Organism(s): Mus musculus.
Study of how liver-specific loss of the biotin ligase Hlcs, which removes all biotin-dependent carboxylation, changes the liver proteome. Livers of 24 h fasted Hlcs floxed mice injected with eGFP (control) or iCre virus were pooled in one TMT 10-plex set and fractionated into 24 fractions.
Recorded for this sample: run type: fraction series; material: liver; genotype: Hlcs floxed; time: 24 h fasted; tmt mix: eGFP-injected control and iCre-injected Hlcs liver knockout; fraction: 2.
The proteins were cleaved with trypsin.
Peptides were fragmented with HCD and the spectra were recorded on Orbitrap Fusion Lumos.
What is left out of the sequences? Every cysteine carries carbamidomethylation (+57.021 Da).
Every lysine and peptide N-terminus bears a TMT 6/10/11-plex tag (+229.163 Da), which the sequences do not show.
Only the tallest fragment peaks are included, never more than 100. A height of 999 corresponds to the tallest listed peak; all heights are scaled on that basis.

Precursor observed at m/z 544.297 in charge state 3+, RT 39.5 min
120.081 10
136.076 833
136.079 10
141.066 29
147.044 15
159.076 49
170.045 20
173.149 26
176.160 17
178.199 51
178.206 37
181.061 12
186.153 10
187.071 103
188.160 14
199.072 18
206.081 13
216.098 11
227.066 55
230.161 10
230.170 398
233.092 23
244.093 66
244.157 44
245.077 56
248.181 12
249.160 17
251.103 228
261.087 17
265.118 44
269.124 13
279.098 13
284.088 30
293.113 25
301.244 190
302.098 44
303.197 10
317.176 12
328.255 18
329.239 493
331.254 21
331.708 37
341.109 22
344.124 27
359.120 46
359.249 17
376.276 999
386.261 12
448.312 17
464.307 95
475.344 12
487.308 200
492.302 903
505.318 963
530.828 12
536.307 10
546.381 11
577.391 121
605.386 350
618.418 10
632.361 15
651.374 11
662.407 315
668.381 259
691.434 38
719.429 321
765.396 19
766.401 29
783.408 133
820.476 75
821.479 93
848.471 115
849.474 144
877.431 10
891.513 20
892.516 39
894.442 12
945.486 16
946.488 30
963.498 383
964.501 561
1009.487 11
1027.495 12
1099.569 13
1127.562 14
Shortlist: {"VYIGGEDYEK": "99%"}
PTMs: only the fixed ones
Chemical formula: C69[13C]8H117N13[15N]2O23
Calculated monoisotopic mass: 1629.8656 Da
Explained intensity: 83%
Cleavages seen: 9 of 9
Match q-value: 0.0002
Source protein: Indolethylamine N-methyltransferase (Inmt, P40936)
Species: Mus musculus
Order taken from the database: none
Interpreted peaks: {"376.276": "y1", "505.318": "y2", "492.302": "b2", "136.076": "imm(Y)", "329.239": "b1", "230.170": "whole tag", "963.498": "b7", "605.386": "b3", "719.429": "b5", "662.407": "b4", "668.381": "y3", "251.103": "internal-DY-CO", "487.308": "y2-H2O", "301.244": "a1", "783.408": "y4", "577.391": "a3", "848.471": "b6", "187.071": "internal-GE", "464.307": "a2", "820.476": "a6", "244.093": "internal-GGE", "245.077": "internal-ED", "227.066": "internal-ED-H2O", "159.076": "internal-GE-CO", "359.120": "internal-GGED", "265.118": "internal-YE-CO", "244.157": "y2-H2O++", "302.098": "internal-GED", "691.434": "a5", "284.088": "internal-GED-H2O", "293.113": "internal-YE", "765.396": "y4-H2O", "359.249": "y1-NH3", "945.486": "b7-H2O", "279.098": "internal-DY", "894.442": "y5-H2O"}